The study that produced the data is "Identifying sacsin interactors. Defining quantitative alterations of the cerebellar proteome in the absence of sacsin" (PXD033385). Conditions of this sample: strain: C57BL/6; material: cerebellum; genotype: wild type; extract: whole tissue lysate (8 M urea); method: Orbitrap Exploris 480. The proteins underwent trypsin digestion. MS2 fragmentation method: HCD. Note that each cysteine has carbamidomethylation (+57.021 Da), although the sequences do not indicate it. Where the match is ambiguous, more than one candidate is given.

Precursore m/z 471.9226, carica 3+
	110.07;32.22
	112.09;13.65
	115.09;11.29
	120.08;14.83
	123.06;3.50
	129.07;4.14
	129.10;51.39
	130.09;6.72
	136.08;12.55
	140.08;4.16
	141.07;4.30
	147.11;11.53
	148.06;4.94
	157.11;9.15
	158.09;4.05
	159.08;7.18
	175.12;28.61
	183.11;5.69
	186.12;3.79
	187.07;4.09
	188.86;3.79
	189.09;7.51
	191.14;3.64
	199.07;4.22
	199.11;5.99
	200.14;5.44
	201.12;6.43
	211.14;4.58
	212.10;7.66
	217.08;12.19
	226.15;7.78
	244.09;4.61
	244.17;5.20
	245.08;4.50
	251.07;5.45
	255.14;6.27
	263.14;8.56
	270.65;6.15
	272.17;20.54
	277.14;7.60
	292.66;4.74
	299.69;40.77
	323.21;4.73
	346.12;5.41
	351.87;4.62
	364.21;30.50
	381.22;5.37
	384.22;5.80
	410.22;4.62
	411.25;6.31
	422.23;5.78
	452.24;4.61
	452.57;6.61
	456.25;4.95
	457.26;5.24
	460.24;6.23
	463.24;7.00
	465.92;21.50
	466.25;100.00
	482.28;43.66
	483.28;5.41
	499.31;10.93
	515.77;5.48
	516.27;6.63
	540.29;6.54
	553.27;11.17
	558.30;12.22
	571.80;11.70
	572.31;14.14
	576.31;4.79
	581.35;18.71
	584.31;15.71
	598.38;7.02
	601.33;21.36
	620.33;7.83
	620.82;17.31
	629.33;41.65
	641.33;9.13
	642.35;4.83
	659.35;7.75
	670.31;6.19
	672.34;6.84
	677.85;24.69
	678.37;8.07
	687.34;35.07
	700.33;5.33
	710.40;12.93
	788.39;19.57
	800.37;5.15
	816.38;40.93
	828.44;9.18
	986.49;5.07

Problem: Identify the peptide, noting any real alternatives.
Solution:
* RNLSSEEVARPR, probability 99%

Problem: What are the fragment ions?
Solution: 466.25 -> p-NH3+++, 482.28 -> y4-NH3+, 629.33 -> y11++, 816.38 -> b7+, 299.69 -> y5++, 687.34 -> b6+, 364.21 -> y6++, 175.12 -> y1+, 465.92 -> p-H2O+++, 272.17 -> y2+, 788.39 -> a7+, 581.35 -> y5-NH3+, 620.82 -> y11-NH3++, 572.31 -> y10++, 112.09 -> imm(R-NH3), 710.40 -> y6-NH3+, 558.30 -> b5+, 217.08 -> internal SE, 571.80 -> b10++, 499.31 -> y4+, 157.11 -> y1-H2O+, 620.33 -> b11++, 659.35 -> a6+, 189.09 -> internal SE-CO, 598.38 -> y5+, 463.24 -> y8-H2O++, 516.27 -> y9++ iso1, 540.29 -> b5-H2O+, 201.12 -> internal LS, 411.25 -> y3-NH3+, 255.14 -> y2-NH3+, 670.31 -> b6-NH3+, 270.65 -> b5-H2O++, 183.11 -> internal LS-H2O, 515.77 -> y9++, 346.12 -> internal SEE, 986.49 -> b9+, 199.07 -> internal SE-H2O, 158.09 -> y1-NH3+

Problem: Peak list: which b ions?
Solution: b5, b6, b7, b9, b10 and b11.

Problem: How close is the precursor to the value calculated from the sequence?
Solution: Expected m/z 471.9234; deviation -1.7 ppm.